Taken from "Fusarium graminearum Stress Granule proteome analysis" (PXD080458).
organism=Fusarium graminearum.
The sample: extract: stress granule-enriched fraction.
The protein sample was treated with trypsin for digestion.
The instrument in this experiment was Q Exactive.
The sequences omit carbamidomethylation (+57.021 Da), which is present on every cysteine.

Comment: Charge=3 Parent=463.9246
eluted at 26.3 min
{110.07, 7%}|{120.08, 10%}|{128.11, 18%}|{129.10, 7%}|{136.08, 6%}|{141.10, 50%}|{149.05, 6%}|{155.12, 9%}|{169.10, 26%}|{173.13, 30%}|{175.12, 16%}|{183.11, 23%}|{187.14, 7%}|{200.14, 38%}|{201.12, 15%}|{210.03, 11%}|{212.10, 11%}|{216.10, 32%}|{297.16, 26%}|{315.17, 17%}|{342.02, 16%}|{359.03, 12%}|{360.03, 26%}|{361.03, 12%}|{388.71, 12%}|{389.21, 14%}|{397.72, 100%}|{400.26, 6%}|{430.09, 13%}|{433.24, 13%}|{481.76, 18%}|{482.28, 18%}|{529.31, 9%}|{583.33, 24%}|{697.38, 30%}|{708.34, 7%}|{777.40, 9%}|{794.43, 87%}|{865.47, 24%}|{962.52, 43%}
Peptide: VTNLPAPNTGHIR (very strong)
Error: -0.3 ppm; Backbone bonds with an ion: 9 of 12; Protein: Methylglutaconyl-CoA hydratase (FUG_LOCUS356046, A0A4E9EBS7); Taxon: Gibberella zeae; Order not shown by the fragments: V1-T2, G10-I12
Ions assigned:
m/z 110.07: H immonium
m/z 141.10: int. PA-CO
m/z 169.10: int. PA
m/z 173.13: a2
m/z 175.12: y1
m/z 183.11: b2-H2O
m/z 201.12: b2
m/z 212.10: int. PN
m/z 216.10: int. TN
m/z 297.16: b3-H2O
m/z 315.17: b3
m/z 388.71: y7-H2O++
m/z 389.21: y7-NH3++
m/z 397.72: y7++
m/z 433.24: y8++
m/z 481.76: y9++
m/z 482.28: y4
m/z 583.33: y5
m/z 697.38: y6
m/z 777.40: y7-NH3
m/z 794.43: y7
m/z 865.47: y8
m/z 962.52: y9